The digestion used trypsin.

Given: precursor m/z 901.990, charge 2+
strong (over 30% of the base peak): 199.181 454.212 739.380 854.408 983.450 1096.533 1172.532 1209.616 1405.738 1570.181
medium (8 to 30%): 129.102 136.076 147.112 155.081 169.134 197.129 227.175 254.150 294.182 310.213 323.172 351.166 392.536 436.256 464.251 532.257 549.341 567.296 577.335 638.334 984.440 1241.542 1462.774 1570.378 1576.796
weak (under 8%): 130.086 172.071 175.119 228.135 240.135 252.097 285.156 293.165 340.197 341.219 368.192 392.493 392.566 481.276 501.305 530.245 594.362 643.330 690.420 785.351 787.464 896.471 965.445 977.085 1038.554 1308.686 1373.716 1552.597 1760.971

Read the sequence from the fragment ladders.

In neutral form, the 2+ precursor at m/z 901.990 has a mass of 1801.965 Da.

y ions: C-terminus first, starting mass water plus a proton (19.018):
y1 147.112: +128.094 = K
y2 294.182: +147.070 = F
y3 454.212: +160.030 = C(+57.02)
y4 567.296: +113.084 = L/I
y5 638.334: +71.038 = A
y6 739.380: +101.046 = T
y7 854.408: +115.028 = D
y8 983.450: +129.042 = E
y9 1096.533: +113.083 = L/I
y10 1209.616: +113.083 = L/I
y11 1308.686: +99.070 = V
y12 1405.738: +97.052 = P
y13 1462.774: +57.036 = G
Last y ion to whole peptide (MH+): 340.20 = residues left unassigned

Series: b; read from: N-terminus; start: a proton (1.007):
b2 227.175: +226.168 = a gap consistent with L/I + L/I
b3 341.219: +114.044 = N
b? 594.362: +253.143 = a gap (could be P + R, in either order)

These steps get as far as [226.168 Da]NGPVLLEDTALC[Carbamidomethyl]FK, leaving the gaps open. L = Leu or Ile.

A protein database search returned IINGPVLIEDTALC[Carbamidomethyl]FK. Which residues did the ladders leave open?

II accounts for the 226.168 gap (calc. 226.168).
The peptide's calculated mass is 1801.965 Da.

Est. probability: 0.99
Assignments: 1096.533 is y9 | 1209.616 is y10 | 983.450 is y8 | 199.181 is a2 | 854.408 is y7 | 1405.738 is y12 | 454.212 is y3 | 739.380 is y6 | 227.175 is b2 | 1462.774 is y13 | 567.296 is y4 | 169.134 is int(PV-CO) | 129.102 is y1-H2O | 1576.796 is y14 | 577.335 is b6-NH3 | 197.129 is int(PV) | 310.213 is int(PVL) | 294.182 is y2 | 254.150 is int(GPV) | 147.112 is y1 | 638.334 is y5 | 155.081 is int(GP) | 965.445 is y8-H2O | 1308.686 is y11 | 285.156 is int(ING) | 341.219 is b3 | 368.192 is int(NGPV) | 228.135 is int(IN) | 172.071 is int(NG) | 690.420 is b7-NH3 | 130.086 is y1-NH3 | 594.362 is b6